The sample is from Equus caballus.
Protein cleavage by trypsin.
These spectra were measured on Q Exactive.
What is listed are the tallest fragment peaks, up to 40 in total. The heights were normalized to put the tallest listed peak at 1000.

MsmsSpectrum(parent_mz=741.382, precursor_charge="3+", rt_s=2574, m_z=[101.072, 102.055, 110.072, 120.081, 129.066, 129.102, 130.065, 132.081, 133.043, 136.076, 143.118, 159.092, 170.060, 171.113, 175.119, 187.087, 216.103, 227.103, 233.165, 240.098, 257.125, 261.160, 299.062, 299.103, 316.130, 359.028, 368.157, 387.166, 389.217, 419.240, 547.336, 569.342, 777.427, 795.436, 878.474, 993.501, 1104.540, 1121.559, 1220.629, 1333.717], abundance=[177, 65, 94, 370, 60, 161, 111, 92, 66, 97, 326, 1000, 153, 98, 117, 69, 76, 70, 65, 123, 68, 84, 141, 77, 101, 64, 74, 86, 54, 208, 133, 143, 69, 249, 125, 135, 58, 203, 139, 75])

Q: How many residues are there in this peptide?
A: 18 residues.

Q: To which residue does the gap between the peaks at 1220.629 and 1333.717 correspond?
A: Peak-to-peak difference 113.088; matches leucine or isoleucine (L/I), residue mass 113.084.

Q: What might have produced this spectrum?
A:
* GIWEQQFLVQDTTEKPFR (confident)

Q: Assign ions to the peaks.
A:
  101.072 immonium Q
  102.055 immonium E
  120.081 immonium F
  143.118 a2
  159.092 immonium W
  171.113 b2
  175.119 y1
  233.165 FL-CO internal
  257.125 QQ internal
  261.160 FL internal
  316.130 WE internal
  389.217 y6^2
  419.240 y3
  547.336 y4
  777.427 y6
  878.474 y7
  993.501 y8
  1104.540 y9-NH3
  1121.559 y9
  1220.629 y10
  1333.717 y11